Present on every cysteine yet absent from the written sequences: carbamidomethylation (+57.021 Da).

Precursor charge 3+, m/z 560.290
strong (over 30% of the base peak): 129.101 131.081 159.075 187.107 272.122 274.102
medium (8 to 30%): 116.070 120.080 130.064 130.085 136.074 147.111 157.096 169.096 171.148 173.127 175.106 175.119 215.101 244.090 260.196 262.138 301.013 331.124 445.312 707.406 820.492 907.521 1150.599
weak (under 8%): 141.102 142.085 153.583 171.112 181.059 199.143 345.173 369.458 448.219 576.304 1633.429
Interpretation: SADVGVDQSLFDGKLK 0.99
Theoretical neutral mass: 1677.8574 Da
Intensity explained: 73%
Bonds covered: 9 of 15
From protein: Putative Vitamin B12 transporter BtuB (NITMOv2_1830, A0A0K2GBC1)
Residues: 481-496
Organism: Nitrospira moscoviensis
Residues whose order the peaks leave open: S1-A2, V4-V6, D7-Q8, F11-D12, G13-K14
Assigned peaks: 120.08 Imm-F, 129.10 y1-18, 130.09 y1-17, 131.08 a2, 147.11 y1, 157.10 int(VG), 159.08 b2, 187.11 int(DV-28), 215.10 int(DV), 244.09 int(DQ), 260.20 y2, 272.12 int(DVG), 274.10 b3, 331.12 int(DQS), 445.31 y4, 448.22 int(FDGK), 707.41 y6, 820.49 y7, 907.52 y8, 1150.60 y10

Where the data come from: The sample was sourced from Nitrospira moscoviensis. enzyme=trypsin. Data acquired on Q Exactive.